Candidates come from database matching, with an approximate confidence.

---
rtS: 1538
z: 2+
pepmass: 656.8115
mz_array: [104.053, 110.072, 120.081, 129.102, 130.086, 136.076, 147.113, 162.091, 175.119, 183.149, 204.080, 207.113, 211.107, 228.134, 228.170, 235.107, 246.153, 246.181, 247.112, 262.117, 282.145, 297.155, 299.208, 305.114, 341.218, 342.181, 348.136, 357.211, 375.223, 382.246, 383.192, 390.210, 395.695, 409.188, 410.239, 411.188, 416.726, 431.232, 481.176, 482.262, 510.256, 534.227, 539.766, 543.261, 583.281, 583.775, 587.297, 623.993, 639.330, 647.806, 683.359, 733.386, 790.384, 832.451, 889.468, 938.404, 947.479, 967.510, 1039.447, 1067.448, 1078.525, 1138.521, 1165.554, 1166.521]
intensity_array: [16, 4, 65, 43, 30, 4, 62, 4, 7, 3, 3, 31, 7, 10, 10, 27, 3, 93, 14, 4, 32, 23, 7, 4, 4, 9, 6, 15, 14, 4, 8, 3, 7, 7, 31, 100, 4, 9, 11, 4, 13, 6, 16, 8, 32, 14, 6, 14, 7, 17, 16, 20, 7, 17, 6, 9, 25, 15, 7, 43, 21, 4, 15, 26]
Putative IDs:
1) FSMDVSRDEVK [confident]
PTMs: none
Theoretical neutral mass: 1311.6129 Da
Mass error: -3.4 ppm
Cleavages seen: 8 of 10
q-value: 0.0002
Protein: glutamate dehydrogenase [NAD(P)(+)] (PSYICH_LOCUS13718, A0A9P0D849)
Order not shown by the fragments: S6-D8
Fragment annotation:
m/z 147.113: y1
m/z 246.181: y2
m/z 375.223: y3
m/z 733.386: y6
m/z 832.451: y7
m/z 416.726: y7^2
m/z 947.479: y8
m/z 1078.525: y9
m/z 539.766: y9^2
m/z 1165.554: y10
m/z 583.281: y10^2
m/z 235.107: b2
m/z 481.176: b4
m/z 938.404: b8
m/z 1067.448: b9
m/z 534.227: b9^2
m/z 1166.521: b10
m/z 129.102: y1-18
m/z 130.086: y1-17
m/z 228.170: y2-18
m/z 357.211: y3-18
m/z 348.136: b3-18
m/z 207.113: a2
m/z 1039.447: a9
m/z 1138.521: a10
m/z 647.806: parent-18^2
m/z 104.053: imm M
m/z 120.081: imm F

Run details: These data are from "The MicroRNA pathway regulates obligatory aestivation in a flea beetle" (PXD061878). Species of origin: Psylliodes chrysocephalus. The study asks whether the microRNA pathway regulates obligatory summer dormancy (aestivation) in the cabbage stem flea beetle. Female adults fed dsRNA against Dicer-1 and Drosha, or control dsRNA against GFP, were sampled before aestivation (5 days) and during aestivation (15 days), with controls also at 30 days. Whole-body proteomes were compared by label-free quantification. Recorded for this sample: material: whole body, adult females (pool of 4). enzyme=trypsin. Instrument: Q Exactive (fragmentation by HCD).